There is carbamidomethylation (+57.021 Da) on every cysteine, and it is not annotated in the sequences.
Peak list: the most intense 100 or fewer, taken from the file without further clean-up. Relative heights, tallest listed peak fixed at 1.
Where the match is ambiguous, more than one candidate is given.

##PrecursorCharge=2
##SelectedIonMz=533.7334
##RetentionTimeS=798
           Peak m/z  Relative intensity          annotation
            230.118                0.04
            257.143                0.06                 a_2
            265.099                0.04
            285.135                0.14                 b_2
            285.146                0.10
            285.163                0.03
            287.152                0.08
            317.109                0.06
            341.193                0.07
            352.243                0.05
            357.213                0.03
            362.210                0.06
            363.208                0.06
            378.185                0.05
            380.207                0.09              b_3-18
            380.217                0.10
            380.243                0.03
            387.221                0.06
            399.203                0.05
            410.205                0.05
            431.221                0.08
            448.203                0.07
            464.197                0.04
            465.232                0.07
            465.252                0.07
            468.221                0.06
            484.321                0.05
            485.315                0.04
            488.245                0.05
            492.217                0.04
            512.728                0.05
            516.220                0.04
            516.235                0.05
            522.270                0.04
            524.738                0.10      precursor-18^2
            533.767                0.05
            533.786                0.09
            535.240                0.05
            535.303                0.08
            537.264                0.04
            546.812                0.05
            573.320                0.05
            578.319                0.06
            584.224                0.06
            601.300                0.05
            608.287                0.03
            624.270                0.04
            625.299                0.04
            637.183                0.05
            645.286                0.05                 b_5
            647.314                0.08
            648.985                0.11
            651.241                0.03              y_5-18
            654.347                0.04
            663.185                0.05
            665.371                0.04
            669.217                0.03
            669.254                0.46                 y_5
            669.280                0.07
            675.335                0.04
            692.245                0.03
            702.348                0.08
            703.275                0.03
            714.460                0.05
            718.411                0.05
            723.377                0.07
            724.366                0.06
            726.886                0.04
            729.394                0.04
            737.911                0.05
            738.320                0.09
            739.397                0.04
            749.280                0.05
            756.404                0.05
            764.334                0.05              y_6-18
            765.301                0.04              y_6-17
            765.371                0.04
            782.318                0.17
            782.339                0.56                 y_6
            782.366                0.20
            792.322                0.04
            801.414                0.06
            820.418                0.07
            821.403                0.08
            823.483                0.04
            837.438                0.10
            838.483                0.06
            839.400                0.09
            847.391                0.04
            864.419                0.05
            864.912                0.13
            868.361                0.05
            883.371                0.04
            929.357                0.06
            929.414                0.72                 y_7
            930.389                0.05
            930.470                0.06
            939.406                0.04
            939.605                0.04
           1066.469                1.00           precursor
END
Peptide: HFLSCCSR
Confidence in the match: 0.98
Also possible: none
Modified residues: only the fixed ones | Formula: C43H67N15O13S2 | Monoisotopic mass: 1065.4484 Da | Precursor mass error: +3.6 ppm | Share of listed intensity explained: 39% | Cleavages seen: 4 of 7

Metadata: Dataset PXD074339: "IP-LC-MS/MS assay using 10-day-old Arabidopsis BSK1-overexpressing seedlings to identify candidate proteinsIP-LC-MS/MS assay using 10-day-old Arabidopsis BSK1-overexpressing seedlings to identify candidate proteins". The sample was prepared from Arabidopsis thaliana. Experimental condition: material: seedlings; time: 10 days; extract: anti-GFP immunoprecipitation. Peptides were produced with trypsin as the protease. Mass spectrometer timsTOF Pro, fragmentation CID.